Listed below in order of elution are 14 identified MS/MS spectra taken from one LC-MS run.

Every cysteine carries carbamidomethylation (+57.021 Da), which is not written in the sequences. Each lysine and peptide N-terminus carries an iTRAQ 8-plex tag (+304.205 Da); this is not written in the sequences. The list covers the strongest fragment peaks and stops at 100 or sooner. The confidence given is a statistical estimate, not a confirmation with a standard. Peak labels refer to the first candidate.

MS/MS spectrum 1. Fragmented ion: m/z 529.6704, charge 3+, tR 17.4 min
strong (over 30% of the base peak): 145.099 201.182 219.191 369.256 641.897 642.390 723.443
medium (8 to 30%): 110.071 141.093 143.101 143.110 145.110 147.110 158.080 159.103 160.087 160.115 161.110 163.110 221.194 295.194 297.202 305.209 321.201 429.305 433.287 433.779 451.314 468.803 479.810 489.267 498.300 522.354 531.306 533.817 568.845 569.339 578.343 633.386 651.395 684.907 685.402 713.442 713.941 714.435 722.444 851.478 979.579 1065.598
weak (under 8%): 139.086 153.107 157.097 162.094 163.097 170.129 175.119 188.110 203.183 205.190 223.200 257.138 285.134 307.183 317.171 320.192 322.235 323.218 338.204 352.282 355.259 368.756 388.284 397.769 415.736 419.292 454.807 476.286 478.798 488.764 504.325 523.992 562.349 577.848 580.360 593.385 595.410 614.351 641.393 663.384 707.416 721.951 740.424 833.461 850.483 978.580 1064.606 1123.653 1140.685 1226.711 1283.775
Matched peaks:
tag ion: 305.209
b1²⁺: 369.256
b2²⁺: 397.769
b3²⁺: 433.287
y1: 451.314
b4²⁺: 468.803
b5²⁺: 504.325
prec-NH3³⁺: 523.992
y2-H2O: 562.349
b6²⁺: 568.845
y2: 580.360
y3-H2O: 633.386
y3: 651.395
y4: 722.444
y6-NH3: 833.461
y6: 850.483
Assignment: KGAAAEK
Confidence: fairly high
Formula: C49[13C]21H123N18[15N]3O19
Calculated monoisotopic mass: 1585.9920 Da
Matched intensity: 16%
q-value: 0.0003

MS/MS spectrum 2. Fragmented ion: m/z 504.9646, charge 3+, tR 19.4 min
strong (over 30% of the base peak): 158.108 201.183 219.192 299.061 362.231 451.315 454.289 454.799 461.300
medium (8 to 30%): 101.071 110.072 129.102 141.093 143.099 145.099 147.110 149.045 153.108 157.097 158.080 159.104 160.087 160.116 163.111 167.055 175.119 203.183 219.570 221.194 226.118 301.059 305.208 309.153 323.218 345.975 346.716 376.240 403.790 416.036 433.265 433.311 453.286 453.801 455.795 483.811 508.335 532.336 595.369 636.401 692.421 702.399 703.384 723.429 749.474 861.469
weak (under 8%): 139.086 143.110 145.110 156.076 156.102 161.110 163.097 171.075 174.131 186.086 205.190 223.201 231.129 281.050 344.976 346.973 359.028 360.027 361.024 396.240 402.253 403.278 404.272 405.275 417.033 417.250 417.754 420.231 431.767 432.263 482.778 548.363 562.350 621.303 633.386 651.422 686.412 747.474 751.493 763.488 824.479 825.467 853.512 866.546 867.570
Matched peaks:
immonium Q: 101.071
y4²⁺: 346.716
a1: 405.275
b1: 433.265
y1: 451.315
y2: 508.335
b2: 532.336
y3: 595.369
b3: 633.386
y4: 692.421
b4-H2O: 702.399
b4-NH3: 703.384
Assignment: QVTSTPSGK
Confidence: fairly high
Formula: C51[13C]14H113N17[15N]2O21
Calculated monoisotopic mass: 1511.8769 Da
Matched intensity: 14%
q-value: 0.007
Source protein: Putative serine/threonine-protein kinase 10 isoform X1 (C7M84_021465, A0A423S9N9)

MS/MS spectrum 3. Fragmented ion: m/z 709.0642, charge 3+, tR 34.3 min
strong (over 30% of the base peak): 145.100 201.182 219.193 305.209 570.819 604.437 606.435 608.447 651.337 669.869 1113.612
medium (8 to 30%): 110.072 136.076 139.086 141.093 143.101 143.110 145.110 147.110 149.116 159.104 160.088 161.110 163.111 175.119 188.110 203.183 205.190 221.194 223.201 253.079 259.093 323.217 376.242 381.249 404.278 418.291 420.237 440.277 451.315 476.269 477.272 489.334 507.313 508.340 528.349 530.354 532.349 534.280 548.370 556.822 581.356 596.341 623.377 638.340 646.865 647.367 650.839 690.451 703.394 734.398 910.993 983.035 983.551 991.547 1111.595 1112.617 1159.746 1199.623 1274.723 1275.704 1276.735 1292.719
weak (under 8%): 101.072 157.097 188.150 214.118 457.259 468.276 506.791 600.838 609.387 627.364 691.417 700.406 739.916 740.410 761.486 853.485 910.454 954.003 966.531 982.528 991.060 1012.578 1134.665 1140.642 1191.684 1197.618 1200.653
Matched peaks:
y4²⁺: 381.249
b1: 420.237
y1: 451.315
b2: 534.280
y2: 548.370
y8²⁺: 596.341
y9²⁺: 646.865
b3: 647.367
prec-NH3³⁺: 703.394
b4: 734.398
y11²⁺: 739.916
y4: 761.486
y13²⁺: 853.485
b7: 991.547
y7: 1134.665
y8: 1191.684
y9-H2O: 1274.723
y9-NH3: 1275.704
y9: 1292.719
Assignment: DNLSVTGPFEGRPK
Confidence: fairly high
Formula: C80[13C]14H153N25[15N]2O28
Calculated monoisotopic mass: 2124.1789 Da
Matched intensity: 12%
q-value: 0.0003
Source protein: Putative titin (C7M84_010818, A0A3R7M266)

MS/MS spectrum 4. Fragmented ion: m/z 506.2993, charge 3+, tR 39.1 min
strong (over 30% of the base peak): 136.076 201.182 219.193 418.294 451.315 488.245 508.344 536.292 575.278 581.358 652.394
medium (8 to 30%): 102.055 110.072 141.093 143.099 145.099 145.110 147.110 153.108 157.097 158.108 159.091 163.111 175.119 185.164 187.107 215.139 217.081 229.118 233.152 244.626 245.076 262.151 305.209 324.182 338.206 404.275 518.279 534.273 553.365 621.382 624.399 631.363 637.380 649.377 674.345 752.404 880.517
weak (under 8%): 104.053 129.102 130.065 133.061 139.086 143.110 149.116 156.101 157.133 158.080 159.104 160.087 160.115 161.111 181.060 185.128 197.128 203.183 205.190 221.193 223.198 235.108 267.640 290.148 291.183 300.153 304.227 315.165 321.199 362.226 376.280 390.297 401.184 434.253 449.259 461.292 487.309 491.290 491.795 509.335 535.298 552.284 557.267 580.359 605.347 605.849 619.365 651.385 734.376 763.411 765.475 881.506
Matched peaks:
immonium E: 102.055
immonium Y: 136.076
internal AID: 300.153
tag ion: 305.209
a1: 390.297
b1: 418.294
y1: 451.315
y2: 508.344
a2: 553.365
b2: 581.358
y3-H2O: 619.365
a3: 624.399
y3: 637.380
b3: 652.394
y4: 752.404
b4: 765.475
b5: 880.517
Assignment: LYAIDEGK
Confidence: high
Formula: C55[13C]14H113N15[15N]2O20
Calculated monoisotopic mass: 1515.8758 Da
Matched intensity: 34%
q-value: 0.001
Source protein: Nicotinate phosphoribosyltransferase (C7M84_002798, A0A423TPX8)

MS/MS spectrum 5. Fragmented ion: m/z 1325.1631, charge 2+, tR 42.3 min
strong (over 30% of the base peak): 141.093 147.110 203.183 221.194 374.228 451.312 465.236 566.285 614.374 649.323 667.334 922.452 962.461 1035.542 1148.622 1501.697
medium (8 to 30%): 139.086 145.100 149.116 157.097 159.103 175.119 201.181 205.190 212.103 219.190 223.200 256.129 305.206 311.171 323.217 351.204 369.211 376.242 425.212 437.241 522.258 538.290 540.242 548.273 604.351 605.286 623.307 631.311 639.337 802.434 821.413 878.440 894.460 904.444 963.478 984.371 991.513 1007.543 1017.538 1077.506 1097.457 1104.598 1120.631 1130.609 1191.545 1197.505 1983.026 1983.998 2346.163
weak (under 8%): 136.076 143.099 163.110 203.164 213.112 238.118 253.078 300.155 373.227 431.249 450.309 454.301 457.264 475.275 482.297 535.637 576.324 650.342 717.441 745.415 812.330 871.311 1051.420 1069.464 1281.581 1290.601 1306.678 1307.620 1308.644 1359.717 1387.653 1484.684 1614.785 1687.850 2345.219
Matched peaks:
immonium Y: 136.076
internal PN: 212.103
internal TPG-H2O: 238.118
internal TPG: 256.129
internal TTP: 300.155
internal PNV: 311.171
internal PGTL: 369.211
internal PNVN: 425.212
a1: 437.241
y1: 451.312
b1: 465.236
internal PGTLI: 482.297
a2: 538.290
b2-H2O: 548.273
b2: 566.285
y2: 614.374
a3: 639.337
b3-H2O: 649.323
b3: 667.334
y3: 745.415
y4: 802.434
b5: 821.413
a6: 894.460
b6-H2O: 904.444
b6: 922.452
y5: 962.461
a7: 1007.543
b7-H2O: 1017.538
b7: 1035.542
y6: 1077.506
a8: 1120.631
b8-H2O: 1130.609
b8: 1148.622
y7: 1191.545
y8: 1290.601
b10: 1359.717
y10-NH3: 1484.684
y10: 1501.697
y11: 1614.785
b13: 1687.850
y15: 1983.026
Assignment: CTTPGTLIPNVNDCGMYK
Confidence: high
Formula: C99[13C]14H185N29[15N]2O35S3
Calculated monoisotopic mass: 2648.3222 Da
Matched intensity: 54%
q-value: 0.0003

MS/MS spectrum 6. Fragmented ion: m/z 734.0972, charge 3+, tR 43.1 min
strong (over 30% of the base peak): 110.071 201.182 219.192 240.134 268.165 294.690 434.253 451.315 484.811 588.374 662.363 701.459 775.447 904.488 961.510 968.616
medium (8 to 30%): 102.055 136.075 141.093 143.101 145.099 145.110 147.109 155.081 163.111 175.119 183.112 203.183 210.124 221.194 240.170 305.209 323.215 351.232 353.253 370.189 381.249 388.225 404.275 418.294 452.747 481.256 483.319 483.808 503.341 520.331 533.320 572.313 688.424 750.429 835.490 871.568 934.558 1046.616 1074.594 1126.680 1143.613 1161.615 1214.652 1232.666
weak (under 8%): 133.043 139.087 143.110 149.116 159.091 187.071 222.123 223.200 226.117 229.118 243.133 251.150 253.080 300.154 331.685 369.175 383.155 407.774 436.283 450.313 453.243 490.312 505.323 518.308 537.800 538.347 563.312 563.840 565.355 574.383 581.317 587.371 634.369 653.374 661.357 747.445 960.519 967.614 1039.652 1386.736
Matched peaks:
immonium E: 102.055
immonium H: 110.071
internal PG: 155.081
internal EG: 187.071
internal APG: 226.117
internal VE: 229.118
internal EI: 243.133
internal IH: 251.150
internal PGI: 268.165
y2²⁺: 294.690
internal IEG: 300.154
tag ion: 305.209
y3²⁺: 351.232
internal PGII: 381.249
y4²⁺: 407.774
b1: 434.253
y5²⁺: 436.283
y1: 451.315
y6²⁺: 484.811
a2: 505.323
internal PGIIH: 518.308
y7²⁺: 520.331
b2: 533.320
y8²⁺: 563.840
y2: 588.374
a3: 634.369
b3: 662.363
y3: 701.459
b4: 775.447
y5: 871.568
b5: 904.488
b6: 961.510
y6: 968.616
y7: 1039.652
b7: 1074.594
y8: 1126.680
b8-H2O: 1143.613
b8: 1161.615
b9-H2O: 1214.652
b9: 1232.666
b11: 1386.736
Assignment: EVEIEGLSAPGIIHK
Confidence: high
Formula: C85[13C]14H166N24[15N]2O29
Calculated monoisotopic mass: 2199.2724 Da
Matched intensity: 63%
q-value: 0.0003
Source protein: 10-formyltetrahydrofolate dehydrogenase (C7M84_014802, A0A3R7PD39)

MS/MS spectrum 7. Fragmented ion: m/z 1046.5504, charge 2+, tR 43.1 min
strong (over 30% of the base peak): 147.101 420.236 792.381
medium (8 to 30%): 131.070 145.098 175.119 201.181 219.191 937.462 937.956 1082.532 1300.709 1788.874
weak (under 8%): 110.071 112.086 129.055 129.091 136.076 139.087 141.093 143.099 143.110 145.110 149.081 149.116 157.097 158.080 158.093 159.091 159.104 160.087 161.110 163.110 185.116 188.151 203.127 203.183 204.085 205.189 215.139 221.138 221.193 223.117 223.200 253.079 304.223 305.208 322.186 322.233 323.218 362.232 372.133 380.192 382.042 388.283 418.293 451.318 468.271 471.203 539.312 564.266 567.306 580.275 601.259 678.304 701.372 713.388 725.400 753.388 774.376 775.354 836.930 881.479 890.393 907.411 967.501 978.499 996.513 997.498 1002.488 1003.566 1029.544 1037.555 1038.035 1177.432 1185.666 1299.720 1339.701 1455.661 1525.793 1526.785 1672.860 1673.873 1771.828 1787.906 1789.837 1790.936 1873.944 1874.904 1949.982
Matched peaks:
immonium R-NH3: 112.086
y1-NH3: 158.093
immonium W: 159.091
y1: 175.119
y2: 322.186
internal PNC: 372.133
b1: 420.236
internal PNCV: 471.203
a2: 539.312
y4-NH3: 564.266
b2: 567.306
y5-NH3: 678.304
a3: 725.400
b3: 753.388
y6-NH3: 775.354
y6: 792.381
y10²⁺: 836.930
internal FWKD: 881.479
y7-NH3: 890.393
y7: 907.411
prec-H2O²⁺: 1037.555
prec-NH3²⁺: 1038.035
b4: 1185.666
b5: 1300.709
y8: 1339.701
y9: 1525.793
y9 iso1: 1526.785
y10: 1672.860
y10 iso1: 1673.873
Assignment: DFWKDPNCVFR
Confidence: high
Formula: C82[13C]14H142N24[15N]2O24S
Calculated monoisotopic mass: 2091.0821 Da
Matched intensity: 43%
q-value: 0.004

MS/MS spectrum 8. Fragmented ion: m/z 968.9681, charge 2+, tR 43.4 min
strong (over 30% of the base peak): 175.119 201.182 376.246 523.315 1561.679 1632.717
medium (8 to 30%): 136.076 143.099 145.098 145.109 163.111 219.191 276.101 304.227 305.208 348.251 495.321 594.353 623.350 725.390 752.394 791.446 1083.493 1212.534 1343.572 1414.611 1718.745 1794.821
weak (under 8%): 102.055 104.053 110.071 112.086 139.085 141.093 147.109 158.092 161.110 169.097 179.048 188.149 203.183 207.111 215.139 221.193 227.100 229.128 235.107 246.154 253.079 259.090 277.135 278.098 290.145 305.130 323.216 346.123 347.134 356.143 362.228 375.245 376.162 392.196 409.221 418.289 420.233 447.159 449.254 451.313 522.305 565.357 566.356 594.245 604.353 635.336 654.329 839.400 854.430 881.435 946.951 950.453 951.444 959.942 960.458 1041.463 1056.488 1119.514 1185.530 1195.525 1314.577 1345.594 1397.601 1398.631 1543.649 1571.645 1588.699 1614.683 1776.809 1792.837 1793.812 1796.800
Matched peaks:
immonium E: 102.055
immonium M: 104.053
immonium R-NH3: 112.086
immonium Y: 136.076
y1-NH3: 158.092
y1: 175.119
internal YA-CO: 207.111
internal TL: 215.139
y2-NH3: 229.128
internal YA: 235.107
y2: 246.154
internal EE: 259.090
internal SEE: 346.123
a1: 348.251
b1: 376.246
y3-NH3: 392.196
y3: 409.221
a2: 495.321
y4: 522.305
b2: 523.315
a3: 566.356
b3: 594.353
y5: 623.350
b4: 725.390
y6: 752.394
b5: 854.430
y7: 881.435
y8-H2O: 950.453
b6-H2O: 951.444
prec-NH3²⁺: 960.458
b7: 1056.488
y9: 1083.493
b8: 1185.530
y10: 1212.534
b9: 1314.577
y11: 1343.572
b10-H2O: 1397.601
y12: 1414.611
y13-H2O: 1543.649
y13: 1561.679
Assignment: AFAMEDSEETLYAR
Confidence: high
Formula: C77[13C]7H129N20[15N]O29S
Calculated monoisotopic mass: 1935.9191 Da
Matched intensity: 53%
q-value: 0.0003
Source protein: Mitochondrial potassium channel ATP-binding subunit (C7M84_001744, A0A423TSW4)

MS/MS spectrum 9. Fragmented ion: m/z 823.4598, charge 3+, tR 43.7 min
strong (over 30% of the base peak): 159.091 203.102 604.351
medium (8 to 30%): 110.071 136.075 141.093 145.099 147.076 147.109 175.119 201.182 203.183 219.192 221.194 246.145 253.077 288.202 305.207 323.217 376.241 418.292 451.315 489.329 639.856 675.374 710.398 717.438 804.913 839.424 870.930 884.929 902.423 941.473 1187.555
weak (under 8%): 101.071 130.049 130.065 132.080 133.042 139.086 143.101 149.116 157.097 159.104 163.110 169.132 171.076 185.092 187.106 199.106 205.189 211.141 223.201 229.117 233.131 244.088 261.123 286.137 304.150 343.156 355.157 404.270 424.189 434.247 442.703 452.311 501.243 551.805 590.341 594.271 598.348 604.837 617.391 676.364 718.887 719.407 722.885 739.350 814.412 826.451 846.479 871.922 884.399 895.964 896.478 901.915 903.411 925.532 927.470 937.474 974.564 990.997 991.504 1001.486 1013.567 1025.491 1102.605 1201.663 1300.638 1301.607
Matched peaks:
immonium Q: 101.071
b1: 418.292
y1: 451.315
b2: 489.329
y2: 598.348
b3: 617.391
y9-NH3²⁺: 675.374
y4: 826.451
b5: 846.479
y5: 925.532
b6: 974.564
b7: 1102.605
b8: 1201.663
Assignment: LAQTQQQVNEVVDIM(ox)K
Confidence: fairly high
Formula: C92[13C]14H182N28[15N]2O34S
Calculated monoisotopic mass: 2467.3566 Da
Matched intensity: 11%
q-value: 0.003
Source protein: Putative vesicle-associated membrane protein 2 (C7M84_013146, A0A423SWS5)

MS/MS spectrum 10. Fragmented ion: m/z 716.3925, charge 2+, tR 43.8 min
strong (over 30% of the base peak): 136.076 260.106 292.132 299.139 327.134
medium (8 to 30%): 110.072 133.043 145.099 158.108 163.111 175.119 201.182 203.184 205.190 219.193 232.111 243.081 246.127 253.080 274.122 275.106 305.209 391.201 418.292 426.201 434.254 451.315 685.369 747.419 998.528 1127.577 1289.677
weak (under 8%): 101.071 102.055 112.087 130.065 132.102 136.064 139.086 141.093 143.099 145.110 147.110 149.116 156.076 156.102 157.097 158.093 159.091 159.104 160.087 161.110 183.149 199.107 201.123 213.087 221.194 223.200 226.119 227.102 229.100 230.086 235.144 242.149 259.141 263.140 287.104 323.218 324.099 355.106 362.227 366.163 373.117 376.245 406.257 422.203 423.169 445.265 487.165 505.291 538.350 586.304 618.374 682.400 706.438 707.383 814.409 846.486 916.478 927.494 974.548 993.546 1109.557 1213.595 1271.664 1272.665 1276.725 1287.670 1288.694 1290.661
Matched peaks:
immonium E: 102.055
immonium R-NH3: 112.087
immonium Y: 136.076
y1-NH3: 158.093
y1: 175.119
y2-NH3: 259.141
a1: 406.257
y3-NH3: 422.203
b1: 434.254
b2: 505.291
y4: 586.304
b3: 618.374
y5: 685.369
prec-H2O²⁺: 707.383
b4: 747.419
y6: 814.409
b5: 846.486
y7: 927.494
b6: 993.546
y8: 998.528
Assignment: EAIEVFYTR
Confidence: high
Formula: C59[13C]7H102N15[15N]O19
Calculated monoisotopic mass: 1430.7712 Da
Matched intensity: 17%
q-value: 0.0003
Source protein: Serine aminopeptidase S33 domain-containing protein (C7M84_023775, A0A423U2U2)

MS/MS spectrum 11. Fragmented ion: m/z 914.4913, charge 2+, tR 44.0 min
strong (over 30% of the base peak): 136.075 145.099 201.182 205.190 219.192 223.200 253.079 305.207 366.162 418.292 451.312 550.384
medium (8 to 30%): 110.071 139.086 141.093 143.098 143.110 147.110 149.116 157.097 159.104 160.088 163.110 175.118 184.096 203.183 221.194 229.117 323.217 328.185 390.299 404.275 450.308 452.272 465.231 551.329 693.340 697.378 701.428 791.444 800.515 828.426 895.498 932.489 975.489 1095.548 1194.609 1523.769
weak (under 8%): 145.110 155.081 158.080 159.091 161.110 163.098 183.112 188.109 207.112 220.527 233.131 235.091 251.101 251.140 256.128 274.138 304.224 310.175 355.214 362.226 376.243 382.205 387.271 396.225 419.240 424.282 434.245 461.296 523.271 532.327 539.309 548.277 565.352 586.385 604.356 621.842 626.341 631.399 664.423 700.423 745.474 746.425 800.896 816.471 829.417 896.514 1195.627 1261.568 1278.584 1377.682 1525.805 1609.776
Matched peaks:
a1: 424.282
y1: 451.312
b1: 452.272
b2: 539.309
y2: 550.384
b3: 626.341
b4: 697.378
b5: 828.426
b6: 975.489
b9: 1278.584
b10: 1377.682
Assignment: FSSAMFSSEVK
Confidence: fairly high
Formula: C68[13C]14H130N18[15N]2O24S
Calculated monoisotopic mass: 1826.9698 Da
Matched intensity: 14%
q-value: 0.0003
Source protein: Enhancer of mRNA-decapping protein 4 (C7M84_011046, A0A423T2L6)

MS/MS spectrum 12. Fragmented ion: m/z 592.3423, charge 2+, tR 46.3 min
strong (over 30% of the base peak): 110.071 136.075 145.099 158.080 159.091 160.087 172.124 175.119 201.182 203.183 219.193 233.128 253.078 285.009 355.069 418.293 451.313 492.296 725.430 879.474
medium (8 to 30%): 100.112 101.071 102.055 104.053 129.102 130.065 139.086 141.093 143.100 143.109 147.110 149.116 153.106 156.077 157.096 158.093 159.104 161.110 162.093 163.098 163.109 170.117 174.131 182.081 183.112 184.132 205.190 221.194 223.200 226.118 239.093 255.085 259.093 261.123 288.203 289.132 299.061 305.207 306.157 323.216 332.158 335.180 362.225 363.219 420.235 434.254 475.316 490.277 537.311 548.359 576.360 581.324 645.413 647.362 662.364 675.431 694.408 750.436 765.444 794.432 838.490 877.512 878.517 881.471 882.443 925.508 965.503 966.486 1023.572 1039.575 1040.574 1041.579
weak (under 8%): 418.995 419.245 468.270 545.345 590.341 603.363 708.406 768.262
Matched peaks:
immonium E: 102.055
immonium M: 104.053
y1-NH3: 158.093
y1: 175.119
y2-NH3: 289.132
y2: 306.157
y3: 419.245
b1: 434.254
y4: 490.277
b2: 581.324
y5: 603.363
b3: 694.408
y6: 750.436
b4: 765.444
b5: 878.517
Assignment: EFIAIMR
Confidence: fairly high
Formula: C47[13C]7H90N13[15N]O13S
Calculated monoisotopic mass: 1182.6738 Da
Matched intensity: 13%
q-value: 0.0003
Source protein: Putative calcium uptake protein 3, mitochondrial isoform X1 (C7M84_009559, A0A423T6L2)

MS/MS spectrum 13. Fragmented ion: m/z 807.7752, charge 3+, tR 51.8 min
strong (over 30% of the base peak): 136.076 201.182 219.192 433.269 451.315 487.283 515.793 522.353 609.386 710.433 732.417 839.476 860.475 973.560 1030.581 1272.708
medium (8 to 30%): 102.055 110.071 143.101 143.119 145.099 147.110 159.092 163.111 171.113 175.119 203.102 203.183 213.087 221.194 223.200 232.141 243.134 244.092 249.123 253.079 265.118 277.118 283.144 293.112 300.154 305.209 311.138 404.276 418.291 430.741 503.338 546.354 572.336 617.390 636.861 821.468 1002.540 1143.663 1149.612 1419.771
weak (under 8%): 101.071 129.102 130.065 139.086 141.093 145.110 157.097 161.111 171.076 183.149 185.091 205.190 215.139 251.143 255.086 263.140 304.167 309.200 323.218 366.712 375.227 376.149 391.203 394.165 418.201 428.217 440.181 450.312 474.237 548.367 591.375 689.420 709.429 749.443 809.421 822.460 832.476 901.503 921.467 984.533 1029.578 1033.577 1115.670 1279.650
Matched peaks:
immonium Q: 101.071
immonium E: 102.055
immonium Y: 136.076
internal LG-CO: 143.119
internal LG: 171.113
internal LE-CO: 215.139
internal LE: 243.134
internal DQ: 244.092
internal EF-CO: 249.123
internal YE-CO: 265.118
internal EF: 277.118
internal FY-CO: 283.144
internal YE: 293.112
internal LAD: 300.154
tag ion: 305.209
internal FY: 311.138
b1: 433.269
internal EFY: 440.181
y1: 451.315
y2: 522.353
b2: 546.354
y3-H2O: 591.375
y3: 609.386
b3: 617.390
y4: 710.433
b4: 732.417
y5-H2O: 821.468
a5: 832.476
y5: 839.476
b5: 860.475
b6: 973.560
y6-H2O: 984.533
y6: 1002.540
b7: 1030.581
a8: 1115.670
b8: 1143.663
y7: 1149.612
b9: 1272.708
b10: 1419.771
Assignment: QLADQLGLEFYETSAK
Confidence: high
Formula: C95[13C]14H173N25[15N]2O34
Calculated monoisotopic mass: 2420.3049 Da
Matched intensity: 62%
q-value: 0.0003
Source protein: Ras-related protein Rab-3 (C7M84_018066, A0A3R7LV91)

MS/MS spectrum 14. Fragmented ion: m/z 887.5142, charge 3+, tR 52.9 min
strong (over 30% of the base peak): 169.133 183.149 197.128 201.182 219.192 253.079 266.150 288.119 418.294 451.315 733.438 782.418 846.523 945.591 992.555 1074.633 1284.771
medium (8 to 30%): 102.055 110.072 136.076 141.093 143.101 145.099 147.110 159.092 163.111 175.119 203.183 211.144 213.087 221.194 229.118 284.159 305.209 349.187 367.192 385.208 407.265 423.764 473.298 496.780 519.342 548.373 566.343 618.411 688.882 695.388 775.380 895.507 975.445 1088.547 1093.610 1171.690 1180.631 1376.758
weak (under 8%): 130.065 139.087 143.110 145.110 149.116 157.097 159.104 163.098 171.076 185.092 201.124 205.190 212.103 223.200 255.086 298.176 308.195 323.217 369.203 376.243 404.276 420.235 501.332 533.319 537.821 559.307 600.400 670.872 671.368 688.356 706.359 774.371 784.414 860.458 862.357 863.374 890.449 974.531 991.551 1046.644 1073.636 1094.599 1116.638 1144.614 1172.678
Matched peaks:
immonium E: 102.055
internal PV-CO: 169.133
internal PL-CO: 183.149
internal PV: 197.128
internal TV: 201.124
internal PL: 211.144
internal DI: 229.118
internal PVS-H2O: 266.150
internal PVS: 284.159
internal PIS: 298.176
internal PLP: 308.195
internal PVST: 385.208
internal PLPV: 407.265
b1: 418.294
y1: 451.315
y6²⁺: 496.780
b2-H2O: 501.332
b2: 519.342
y2: 566.343
b3-H2O: 600.400
b3: 618.411
y10²⁺: 688.882
y3: 695.388
b4: 733.438
y4: 782.418
b5: 846.523
y5: 895.507
b6: 945.591
y6: 992.555
a7: 1046.644
b7: 1074.633
y7: 1093.610
b8: 1171.690
y8: 1180.631
b9: 1284.771
y10: 1376.758
Assignment: LTVDIVEPLPVSTPISEDK
Confidence: high
Formula: C106[13C]14H202N26[15N]2O38
Calculated monoisotopic mass: 2659.5145 Da
Matched intensity: 61%
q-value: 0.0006
Source protein: Putative metallophosphoesterase MPPED2-like isoform X2 (C7M84_025571, A0A423TXU7)

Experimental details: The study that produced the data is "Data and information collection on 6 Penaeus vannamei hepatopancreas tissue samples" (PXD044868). The sample under study is from Penaeus vannamei. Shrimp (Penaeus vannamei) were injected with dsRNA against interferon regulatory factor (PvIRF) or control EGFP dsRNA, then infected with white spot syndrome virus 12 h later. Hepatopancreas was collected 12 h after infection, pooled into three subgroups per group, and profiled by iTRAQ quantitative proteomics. Sample details: material: hepatopancreas; treatment: white spot syndrome virus infection; time: 12 h post infection. Protein cleavage by trypsin. MS used: Q Exactive HF.